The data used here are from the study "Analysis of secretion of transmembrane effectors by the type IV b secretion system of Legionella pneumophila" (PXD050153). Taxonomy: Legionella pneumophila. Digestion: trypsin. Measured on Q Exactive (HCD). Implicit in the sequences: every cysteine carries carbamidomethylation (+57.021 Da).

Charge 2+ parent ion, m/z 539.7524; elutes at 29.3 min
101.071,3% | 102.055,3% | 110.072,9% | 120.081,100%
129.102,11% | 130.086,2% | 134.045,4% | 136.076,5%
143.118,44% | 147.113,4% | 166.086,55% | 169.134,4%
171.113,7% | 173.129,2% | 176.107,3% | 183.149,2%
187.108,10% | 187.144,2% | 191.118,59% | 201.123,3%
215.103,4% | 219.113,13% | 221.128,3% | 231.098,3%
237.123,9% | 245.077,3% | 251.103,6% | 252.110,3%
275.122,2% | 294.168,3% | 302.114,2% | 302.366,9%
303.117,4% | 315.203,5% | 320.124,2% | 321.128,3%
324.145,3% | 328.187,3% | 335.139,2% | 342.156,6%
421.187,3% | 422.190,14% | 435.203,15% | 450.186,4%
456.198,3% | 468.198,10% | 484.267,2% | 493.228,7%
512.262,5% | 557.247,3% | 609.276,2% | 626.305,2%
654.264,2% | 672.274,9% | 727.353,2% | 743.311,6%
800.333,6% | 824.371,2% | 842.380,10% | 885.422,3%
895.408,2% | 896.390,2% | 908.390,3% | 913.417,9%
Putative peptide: GIGFHNTDAF, secure, 99%
Elemental formula: C49H67N13O15
Calculated mass: 1077.4880 Da
Intensity explained: 54%
Backbone bonds with an ion: 6 of 9
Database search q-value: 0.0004
Protein: DNA-directed RNA polymerase subunit alpha (rpoA, Q5ZYL8)
Protein positions: 148-157
Measured neutral mass: 1077.490 Da
Cleavage: one end was not made by the enzyme
Explained peaks: 166.086 (y1), 237.123 (y2), 908.390 (y8), 171.113 (b2), 512.262 (b5), 626.305 (b6), 727.353 (b7), 842.380 (b8), 913.417 (b9), 219.113 (y2-H2O), 609.276 (b6-NH3), 824.371 (b8-H2O), 895.408 (b9-H2O), 896.390 (b9-NH3), 143.118 (a2), 484.267 (a5), 885.422 (a9), 252.110 (int HN), 342.156 (int GFH), 456.198 (int GFHN), 110.072 (Imm-H), 120.081 (Imm-F)